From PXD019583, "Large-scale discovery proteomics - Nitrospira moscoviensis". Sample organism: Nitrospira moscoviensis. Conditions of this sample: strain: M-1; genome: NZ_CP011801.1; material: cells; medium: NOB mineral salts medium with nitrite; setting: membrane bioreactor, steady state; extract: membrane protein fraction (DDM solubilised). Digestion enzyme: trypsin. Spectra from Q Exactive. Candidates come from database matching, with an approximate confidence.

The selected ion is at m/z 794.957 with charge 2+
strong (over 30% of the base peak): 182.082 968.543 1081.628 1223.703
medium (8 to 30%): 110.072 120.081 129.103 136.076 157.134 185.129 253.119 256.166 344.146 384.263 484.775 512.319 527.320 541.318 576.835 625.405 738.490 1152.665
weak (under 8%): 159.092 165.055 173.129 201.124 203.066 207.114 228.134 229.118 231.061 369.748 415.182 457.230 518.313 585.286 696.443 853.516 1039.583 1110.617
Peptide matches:
- KGVVQILDDLAALAY | 99%
Mods: none; Calculated mass: 1587.8872 Da; Bond coverage: 11 of 14; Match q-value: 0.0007; Source protein: Viral histone-like protein (hupB, A0A0K2GIF8); Species: Nitrospira moscoviensis; Neutral mass: 1587.899 Da; Order taken from the database: K1-V4
Peak identities: b9 (968.543); b12 (1223.703); y1 (182.082); b10 (1081.628); int LA (185.129); y2 (253.119); b9++ (484.775); int LA-CO (157.134); b6 (625.405); immonium Y (136.076); b11 (1152.665); b10++ (541.318); int LDD (344.146); b4 (384.263); b7 (738.490); int GVV (256.166); b5 (512.319); b11++ (576.835); b8 (853.516); int LD-CO (201.124); int VQ (228.134); b7++ (369.748); int ILDD (457.230); int LD (229.118); int DDLA (415.182); int DD-CO (203.066); int DD (231.061)